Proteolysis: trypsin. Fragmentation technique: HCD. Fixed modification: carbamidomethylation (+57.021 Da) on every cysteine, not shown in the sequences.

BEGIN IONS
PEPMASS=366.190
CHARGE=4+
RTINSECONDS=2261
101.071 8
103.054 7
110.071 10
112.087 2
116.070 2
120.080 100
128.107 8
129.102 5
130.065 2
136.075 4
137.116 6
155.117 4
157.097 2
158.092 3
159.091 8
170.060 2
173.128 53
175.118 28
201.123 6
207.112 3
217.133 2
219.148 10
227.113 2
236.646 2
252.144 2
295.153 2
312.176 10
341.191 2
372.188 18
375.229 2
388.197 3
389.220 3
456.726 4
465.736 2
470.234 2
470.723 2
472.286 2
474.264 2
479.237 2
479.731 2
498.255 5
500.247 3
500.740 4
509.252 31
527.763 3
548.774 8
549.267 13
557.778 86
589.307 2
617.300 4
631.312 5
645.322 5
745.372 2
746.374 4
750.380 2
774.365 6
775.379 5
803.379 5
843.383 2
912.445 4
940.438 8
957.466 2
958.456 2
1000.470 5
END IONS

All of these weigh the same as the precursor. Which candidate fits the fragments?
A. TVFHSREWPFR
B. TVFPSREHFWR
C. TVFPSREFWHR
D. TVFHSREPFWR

C fits best.

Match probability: 0.99
Marked peaks:
175.118 y1 +R
312.176 y2 +H
498.255 y3 +W
645.322 y4 +F
774.365 y5 +E
465.736 y6 2+ +R
509.252 y7 2+ +S
557.778 y8 2+ +P
372.188 y8 3+
631.312 y9 2+ +F
201.123 b2 +TV
158.092 y1-NH3
295.153 y2-NH3
456.726 y6-H2O 2+
1000.470 y7-NH3
500.247 y7-H2O 2+
500.740 y7-NH3 2+
548.774 y8-H2O 2+
549.267 y8-NH3 2+
173.128 a2
341.191 int(PSR)
470.234 int(PSRE)
617.300 int(PSREF)
803.379 int(PSREFW)
110.071 imm H
112.087 imm R-NH3
120.080 imm F
159.091 imm W